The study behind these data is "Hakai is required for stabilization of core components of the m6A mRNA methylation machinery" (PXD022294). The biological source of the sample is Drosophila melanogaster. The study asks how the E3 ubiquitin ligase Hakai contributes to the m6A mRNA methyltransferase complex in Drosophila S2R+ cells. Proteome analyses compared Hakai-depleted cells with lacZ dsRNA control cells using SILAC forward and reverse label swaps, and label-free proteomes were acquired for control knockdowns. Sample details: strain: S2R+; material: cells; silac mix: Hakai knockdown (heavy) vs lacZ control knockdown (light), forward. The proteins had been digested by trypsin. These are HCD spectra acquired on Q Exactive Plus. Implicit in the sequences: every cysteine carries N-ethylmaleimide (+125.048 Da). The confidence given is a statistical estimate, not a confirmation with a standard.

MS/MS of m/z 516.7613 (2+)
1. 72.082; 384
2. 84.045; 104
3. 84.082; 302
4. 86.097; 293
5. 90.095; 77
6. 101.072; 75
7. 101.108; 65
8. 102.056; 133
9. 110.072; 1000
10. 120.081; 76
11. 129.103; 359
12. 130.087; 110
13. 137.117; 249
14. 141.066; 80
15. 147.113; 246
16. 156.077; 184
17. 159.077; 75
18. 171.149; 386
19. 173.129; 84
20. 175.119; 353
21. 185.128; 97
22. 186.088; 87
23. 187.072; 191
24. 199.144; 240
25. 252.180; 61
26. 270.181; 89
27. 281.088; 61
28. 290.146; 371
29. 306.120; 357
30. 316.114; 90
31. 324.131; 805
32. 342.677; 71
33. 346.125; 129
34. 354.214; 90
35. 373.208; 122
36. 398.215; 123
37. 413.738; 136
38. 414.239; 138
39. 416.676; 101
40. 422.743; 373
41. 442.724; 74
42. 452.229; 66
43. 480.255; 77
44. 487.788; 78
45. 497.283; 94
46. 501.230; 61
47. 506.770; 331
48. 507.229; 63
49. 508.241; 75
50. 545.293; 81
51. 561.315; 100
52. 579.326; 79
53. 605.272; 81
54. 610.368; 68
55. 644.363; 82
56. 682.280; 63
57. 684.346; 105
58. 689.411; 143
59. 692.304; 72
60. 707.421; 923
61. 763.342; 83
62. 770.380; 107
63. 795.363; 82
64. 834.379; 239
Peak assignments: [(72.082, "immonium V"), (171.149, "a2"), (175.119, "y1"), (199.144, "b2"), (270.181, "b3"), (605.272, "y5"), (692.304, "y6"), (763.342, "y7"), (770.380, "y8-64"), (834.379, "y8")]
Peptide call: VVAASPM(ox)DAR
Confidence: confident
Modifications: oxidation on M7; Formula: C42H73N13O15S; Calculated mass: 1031.5070 Da; Share of listed intensity explained: 18%; Bond coverage: 5 of 9; Organism: Drosophila melanogaster; Measured neutral mass: 1031.508 Da; Order not fixed by the main ion series: P6-A9